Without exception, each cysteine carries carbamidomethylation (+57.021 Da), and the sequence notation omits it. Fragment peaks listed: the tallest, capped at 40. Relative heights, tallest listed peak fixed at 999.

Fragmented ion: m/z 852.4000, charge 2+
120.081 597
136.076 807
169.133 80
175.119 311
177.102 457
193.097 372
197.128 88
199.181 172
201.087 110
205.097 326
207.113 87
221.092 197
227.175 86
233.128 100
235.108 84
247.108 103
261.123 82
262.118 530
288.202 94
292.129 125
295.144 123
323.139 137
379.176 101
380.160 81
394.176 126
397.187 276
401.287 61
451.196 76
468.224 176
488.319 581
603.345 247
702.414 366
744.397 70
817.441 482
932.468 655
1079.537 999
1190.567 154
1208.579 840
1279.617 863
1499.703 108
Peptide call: GFGYAEFDDVDSLLR
Match confidence: very high, 99%
Other possibilities: none
Molecular formula: C77H110N18O26; Theoretical neutral mass: 1702.7839 Da; Precursor mass error: +0.9 ppm; Neutral mass: 1702.785 Da
Labelled peaks:
y1 +R 175.119
y2 +L 288.202
y3 +L 401.287
y4 +S 488.319
y5 +D 603.345
y6 +V 702.414
y7 +D 817.441
y8 +D 932.468
y9 +F 1079.537
y10 +E 1208.579
y11 +A 1279.617
y13 +GY 1499.703
b2 +GF 205.097
b3 +G 262.118
y10-H2O 1190.567
a2 177.102
int. GY-CO 193.097
int. LL-CO 199.181
int. AE 201.087
int. YA-CO 207.113
int. GY 221.092
int. LL 227.175
int. YA 235.108
int. GYA 292.129
F immonium 120.081
Y immonium 136.076

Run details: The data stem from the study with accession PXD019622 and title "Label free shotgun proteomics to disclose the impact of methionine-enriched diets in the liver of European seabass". Derived from Dicentrarchus labrax. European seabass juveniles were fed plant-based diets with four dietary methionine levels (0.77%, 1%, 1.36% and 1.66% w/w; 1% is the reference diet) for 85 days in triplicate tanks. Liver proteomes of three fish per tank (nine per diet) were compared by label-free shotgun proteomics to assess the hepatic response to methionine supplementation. Recorded for this sample: material: liver; time: 85 days of feeding. Proteolysis was carried out with trypsin. Spectrometer: Q Exactive.